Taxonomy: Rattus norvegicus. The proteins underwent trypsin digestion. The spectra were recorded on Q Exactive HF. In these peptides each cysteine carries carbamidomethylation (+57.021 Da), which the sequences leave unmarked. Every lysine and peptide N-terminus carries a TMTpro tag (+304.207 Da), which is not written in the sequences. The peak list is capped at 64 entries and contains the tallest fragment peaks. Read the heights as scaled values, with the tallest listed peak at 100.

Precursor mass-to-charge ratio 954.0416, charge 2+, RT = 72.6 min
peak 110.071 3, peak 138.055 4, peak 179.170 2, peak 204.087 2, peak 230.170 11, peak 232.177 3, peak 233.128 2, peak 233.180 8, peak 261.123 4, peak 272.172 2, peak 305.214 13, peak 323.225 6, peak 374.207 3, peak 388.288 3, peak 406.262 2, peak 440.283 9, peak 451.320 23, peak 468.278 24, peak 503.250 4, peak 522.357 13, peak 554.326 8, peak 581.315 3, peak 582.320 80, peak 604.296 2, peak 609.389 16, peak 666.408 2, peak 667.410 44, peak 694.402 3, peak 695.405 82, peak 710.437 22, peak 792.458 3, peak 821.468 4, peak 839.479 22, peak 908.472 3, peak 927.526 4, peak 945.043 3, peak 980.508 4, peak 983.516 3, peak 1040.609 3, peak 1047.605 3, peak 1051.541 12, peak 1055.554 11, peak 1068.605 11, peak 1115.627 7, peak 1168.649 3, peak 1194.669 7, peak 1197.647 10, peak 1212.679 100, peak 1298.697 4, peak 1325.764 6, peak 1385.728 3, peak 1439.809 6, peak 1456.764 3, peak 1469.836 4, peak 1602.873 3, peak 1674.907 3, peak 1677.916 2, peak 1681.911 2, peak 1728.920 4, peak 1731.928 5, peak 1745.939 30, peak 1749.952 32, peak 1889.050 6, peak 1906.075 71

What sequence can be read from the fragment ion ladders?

Precursor m/z 954.0416, charge 2+, neutral mass 1906.069 Da.

y ladder from the C-terminus, baseline water + proton = 19.018:
y1 451.320: +432.302 = K(+304.21)
y2 522.357: +71.037 = A
y3 609.389: +87.032 = S
y4 710.437: +101.048 = T
y5 839.479: +129.042 = E
y7 1115.627: +276.148 = a gap that may be L/I + Y (this step gives no order)
y8 1212.679: +97.052 = P
y9 1325.764: +113.085 = L/I
y10 1439.809: +114.045 = N
From the last y ion to the whole peptide (MH+): 467.27 = Y with the terminal +304.21

b series, N-terminal residue first, counted from a proton (1.007):
b1 468.278: +467.271 = Y with the terminal +304.21
b2 582.320: +114.042 = N
b3 695.405: +113.085 = L/I
b4 792.458: +97.053 = P
b6 1068.605: +276.147 = a gap that may be L/I + Y (this step gives no order)
b7 1197.647: +129.042 = E
b8 1298.697: +101.050 = T
b9 1385.728: +87.031 = S
b10 1456.764: +71.036 = A
What remains between the final b ion and the whole peptide (MH+, less water)? 432.30 = K(+304.21)

Combined: YNLP{276.147}ETSAK. These steps give only the mass of each gap. L is written for L/I.

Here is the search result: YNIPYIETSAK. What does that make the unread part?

276.147 Da is YI, whose residues add up to 276.147.
Calculated mass 1906.070 Da; observed 1906.069 Da.

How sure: 0.99
Peaks accounted for:
ion	m/z
y1	451.32
y2	522.36
y3	609.39
y4	710.44
y5	839.48
y7	1115.63
y8	1212.68
y9	1325.76
y10	1439.81
b1	468.28
b2	582.32
b3	695.41
b4	792.46
b6	1068.61
b7	1197.65
b8	1298.70
b9	1385.73
b10	1456.76
y5-H2O	821.47
y8-H2O	1194.67
a1	440.28
a2	554.33
a3	667.41
a6	1040.61
precursor-H2O 2+	945.04
PY-CO internal	233.13
PY internal	261.12
IPY internal	374.21
PYIE internal	503.25
PYIET internal	604.30
cleaved tag	305.21